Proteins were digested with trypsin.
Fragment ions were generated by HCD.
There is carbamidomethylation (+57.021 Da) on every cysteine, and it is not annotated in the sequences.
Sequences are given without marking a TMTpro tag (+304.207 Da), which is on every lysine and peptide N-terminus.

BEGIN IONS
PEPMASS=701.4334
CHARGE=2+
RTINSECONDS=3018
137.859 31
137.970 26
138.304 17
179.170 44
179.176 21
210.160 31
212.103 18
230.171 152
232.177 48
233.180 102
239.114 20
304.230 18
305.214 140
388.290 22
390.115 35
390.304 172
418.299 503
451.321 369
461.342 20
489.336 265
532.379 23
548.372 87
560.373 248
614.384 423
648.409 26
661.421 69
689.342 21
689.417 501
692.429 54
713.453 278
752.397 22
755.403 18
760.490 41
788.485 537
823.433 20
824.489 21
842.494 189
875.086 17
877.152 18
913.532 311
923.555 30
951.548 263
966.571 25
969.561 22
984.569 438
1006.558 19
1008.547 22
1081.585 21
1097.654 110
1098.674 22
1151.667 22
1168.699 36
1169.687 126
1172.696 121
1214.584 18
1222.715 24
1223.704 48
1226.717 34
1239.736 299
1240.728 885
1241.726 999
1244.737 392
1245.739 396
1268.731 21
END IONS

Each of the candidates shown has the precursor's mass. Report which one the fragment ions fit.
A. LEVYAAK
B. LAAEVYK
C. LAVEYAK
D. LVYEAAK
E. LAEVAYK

Candidate B, LAAEVYK. Per candidate, the matched b and y ions number 4 for A, 12 for B, 6 for C, 4 for D and 8 for E.

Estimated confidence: 0.99
Fragment annotation:
305.21: whole tag
390.30: a1
418.30: b1
451.32: y1
461.34: a2
489.34: b2
532.38: a3
560.37: b3
614.38: y2
661.42: a4
689.42: b4
692.43: p-H2O++
713.45: y3
760.49: a5
788.49: b5
824.49: y4-H2O
842.49: y4
913.53: y5
923.56: a6
951.55: b6
984.57: y6